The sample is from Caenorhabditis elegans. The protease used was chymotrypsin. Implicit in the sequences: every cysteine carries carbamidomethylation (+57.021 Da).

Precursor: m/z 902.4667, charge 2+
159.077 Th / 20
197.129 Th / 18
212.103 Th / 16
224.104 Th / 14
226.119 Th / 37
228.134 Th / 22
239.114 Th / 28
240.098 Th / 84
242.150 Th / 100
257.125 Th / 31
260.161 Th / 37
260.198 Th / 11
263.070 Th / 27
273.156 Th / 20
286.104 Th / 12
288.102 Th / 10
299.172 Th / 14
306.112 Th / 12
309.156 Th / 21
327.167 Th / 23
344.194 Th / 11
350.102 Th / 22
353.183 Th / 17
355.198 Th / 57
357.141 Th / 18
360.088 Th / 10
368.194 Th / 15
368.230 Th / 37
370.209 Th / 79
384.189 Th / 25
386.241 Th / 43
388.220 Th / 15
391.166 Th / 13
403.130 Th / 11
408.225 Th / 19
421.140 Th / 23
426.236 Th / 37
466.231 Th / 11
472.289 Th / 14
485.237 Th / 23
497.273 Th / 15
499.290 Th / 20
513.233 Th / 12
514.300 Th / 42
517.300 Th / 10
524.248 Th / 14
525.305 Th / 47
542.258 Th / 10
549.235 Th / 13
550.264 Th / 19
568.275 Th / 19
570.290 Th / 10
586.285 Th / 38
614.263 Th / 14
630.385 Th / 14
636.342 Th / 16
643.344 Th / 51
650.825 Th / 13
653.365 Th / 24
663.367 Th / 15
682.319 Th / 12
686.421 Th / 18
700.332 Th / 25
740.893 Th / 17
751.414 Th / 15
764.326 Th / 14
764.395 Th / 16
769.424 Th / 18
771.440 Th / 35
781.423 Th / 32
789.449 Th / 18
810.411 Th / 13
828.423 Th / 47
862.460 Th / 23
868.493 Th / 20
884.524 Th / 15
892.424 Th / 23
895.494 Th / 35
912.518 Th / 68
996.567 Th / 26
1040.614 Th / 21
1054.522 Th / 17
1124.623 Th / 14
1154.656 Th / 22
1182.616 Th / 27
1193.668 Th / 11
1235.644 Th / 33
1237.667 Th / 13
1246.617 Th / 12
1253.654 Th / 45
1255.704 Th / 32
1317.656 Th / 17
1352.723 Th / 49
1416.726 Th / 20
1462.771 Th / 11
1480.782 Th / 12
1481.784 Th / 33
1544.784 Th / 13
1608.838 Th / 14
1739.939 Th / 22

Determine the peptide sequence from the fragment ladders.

Converting the precursor at m/z 902.4667 (2+) to neutral mass gives 1802.919 Da.

y series, C-terminal residue first, counted from water plus a proton (19.018):
y2 260.161: +241.143 = tentatively L/I + Q, order unknown
y3 388.220: +128.059 = Q
y? 686.421: +298.201 = a gap, not read here
y? 912.518: +226.097 = tentatively E + P, order unknown
y? 1040.614: +128.096 = K
y? 1154.656: +114.042 = N
y? 1255.704: +101.048 = T
Final y -> MH+: 548.22 = a gap, not read here

b ions read from the N-terminal end; the starting point is a proton (1.007):
b2 159.077: +158.070 = tentatively A + S, or G + T, order unknown
b3 306.112: +147.035 = M(+15.99)
b4 421.140: +115.028 = D
b5 549.235: +128.095 = K
b7 764.326: +215.091 = tentatively N + T, or Q + S, order unknown
b8 892.424: +128.098 = K
b? 1246.617: +354.193 = a gap, not read here
b? 1317.656: +71.039 = A
b? 1416.726: +99.070 = V
b? 1544.784: +128.058 = Q
Subtracting water and the last b ion from MH+: 241.13 = tentatively L/I + Q, order unknown

Across the two ladders, b 1246.617 to the complement of y 686.421: 128.10 = K

So far the sequence reads [gap 158.070]M[+15.9949]DKTNK[gap 226.097]KAVQ[gap 241.143], with masses in place of the unread parts.

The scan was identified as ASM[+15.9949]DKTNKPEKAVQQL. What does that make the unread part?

The gap of 158.070 is AS, calculated 158.069.
The gap of 226.097 is PE, calculated 226.095.
The gap of 241.143 is QL, calculated 241.143.
Peptide mass: 1802.920 Da (calculated).

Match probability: 0.99
Peaks accounted for: 242.150 (y2-H2O), 370.209 (y3-H2O), 912.518 (y8), 355.198 (int. KPE), 1352.723 (b13-CH4SO), 828.423 (b8-CH4SO), 525.305 (int. PEKAV), 1253.654 (b12-CH4SO), 586.285 (b6-CH4SO), 426.236 (int. PEKA), 260.161 (y2), 895.494 (y8-NH3), 1255.704 (y11), 1182.616 (b11-CH4SO), 700.332 (b7-CH4SO), 653.365 (int. PEKAVQ), 421.140 (b4), 485.237 (b5-CH4SO), 892.424 (b8), 350.102 (int. SM[+15.9949]D), 1154.656 (y10), 1040.614 (y9), 159.077 (b2), 1416.726 (b13), 357.141 (b4-CH4SO), 686.421 (y6), 1054.522 (b10-CH4SO), 1317.656 (b12), 388.220 (y3), 299.172 (int. AVQ), 1608.838 (b15-CH4SO), 472.289 (int. KTNK), 764.326 (b7), 391.166 (int. M[+15.9949]DK), 1544.784 (b14), 549.235 (b5), 1246.617 (b11), 306.112 (b3), 1480.782 (b14-CH4SO), 344.194 (int. KTN), 403.130 (b4-H2O), 288.102 (b3-H2O)